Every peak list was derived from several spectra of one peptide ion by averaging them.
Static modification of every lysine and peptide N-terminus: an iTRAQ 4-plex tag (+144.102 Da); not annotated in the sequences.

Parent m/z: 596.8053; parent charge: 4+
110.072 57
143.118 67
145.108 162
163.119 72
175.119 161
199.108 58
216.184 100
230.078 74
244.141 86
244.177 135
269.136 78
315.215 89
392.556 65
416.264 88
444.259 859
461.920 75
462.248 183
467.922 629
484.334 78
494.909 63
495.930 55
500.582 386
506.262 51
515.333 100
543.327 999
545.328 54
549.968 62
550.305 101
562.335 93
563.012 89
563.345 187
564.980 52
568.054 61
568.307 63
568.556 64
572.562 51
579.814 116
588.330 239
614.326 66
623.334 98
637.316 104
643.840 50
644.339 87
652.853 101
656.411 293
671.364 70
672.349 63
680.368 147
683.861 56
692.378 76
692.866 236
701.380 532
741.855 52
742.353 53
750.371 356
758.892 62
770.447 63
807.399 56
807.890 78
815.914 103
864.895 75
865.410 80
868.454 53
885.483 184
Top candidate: VAEVLNDPESMEKRRS(+79.97)R (medium, 70%); else VAEVLNDPES(+79.97)MEKRRSR (very low, 25%)
Same sequence; the site is what is uncertain.
Protein: Kinesin light chain 1 (Klc1, O88447) | Taxon: Mus musculus
Peak assignments (first sequence): 145.108 [cleaved tag], 175.119 [y1], 216.184 [a1], 230.078 [int ND], 244.141 [y2-H3PO4], 244.177 [b1], 315.215 [b2], 416.264 [a3], 444.259 [b3], 500.582 [y10³⁺], 515.333 [a4], 543.327 [b4], 588.330 [y8-H3PO4²⁺], 637.316 [y8²⁺], 652.853 [y9-H3PO4²⁺], 656.411 [b5], 701.380 [y10-H3PO4²⁺], 741.855 [y10-NH3²⁺], 742.353 [y10-NH3²⁺ isotope], 750.371 [y10²⁺], 758.892 [y11-H3PO4²⁺], 770.447 [b6], 807.890 [y11²⁺], 815.914 [y12-H3PO4²⁺], 864.895 [y12²⁺], 865.410 [y12²⁺ isotope], 868.454 [b7-NH3], 885.483 [b7]

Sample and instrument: Source organism: Mus musculus. The data were collected using HCD fragmentation.